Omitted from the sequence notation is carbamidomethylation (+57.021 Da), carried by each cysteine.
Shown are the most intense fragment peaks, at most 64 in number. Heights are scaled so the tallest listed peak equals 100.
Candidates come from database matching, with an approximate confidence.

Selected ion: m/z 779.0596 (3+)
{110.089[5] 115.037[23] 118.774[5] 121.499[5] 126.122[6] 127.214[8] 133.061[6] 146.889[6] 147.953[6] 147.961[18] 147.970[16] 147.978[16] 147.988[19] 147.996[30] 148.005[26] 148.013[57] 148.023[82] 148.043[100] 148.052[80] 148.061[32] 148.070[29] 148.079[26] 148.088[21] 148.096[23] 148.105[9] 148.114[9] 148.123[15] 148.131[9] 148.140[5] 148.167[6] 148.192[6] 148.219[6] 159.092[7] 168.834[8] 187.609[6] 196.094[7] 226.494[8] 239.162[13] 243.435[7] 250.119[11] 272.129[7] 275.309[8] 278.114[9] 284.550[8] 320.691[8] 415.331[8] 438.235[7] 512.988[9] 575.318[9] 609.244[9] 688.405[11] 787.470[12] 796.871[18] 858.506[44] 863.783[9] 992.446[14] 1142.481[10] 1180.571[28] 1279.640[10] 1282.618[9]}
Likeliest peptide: QGQYSPM[Oxidation]AIEEQVAVIYAGVR[Label:13C(6)15N(4)]
Certainty: likely
Other candidates: none
Peak annotations: 575.318 = y_5, 688.405 = y_6, 787.470 = y_7, 858.506 = y_8, 992.446 = b_9

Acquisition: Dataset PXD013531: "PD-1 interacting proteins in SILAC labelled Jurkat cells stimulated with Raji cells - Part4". The sample under study is from Homo sapiens. Recorded for this sample: strain: Jurkat T cells with heavy-labelled Raji B cells; material: PD-1-OST affinity-purified complexes from cell lysate; extract: Strep-Tactin affinity purification. The digestion used trypsin. MS/MS acquired on Orbitrap Fusion Lumos. These are deconvoluted peaks, so an ion of higher charge, the precursor included, can appear at its 1+ m/z.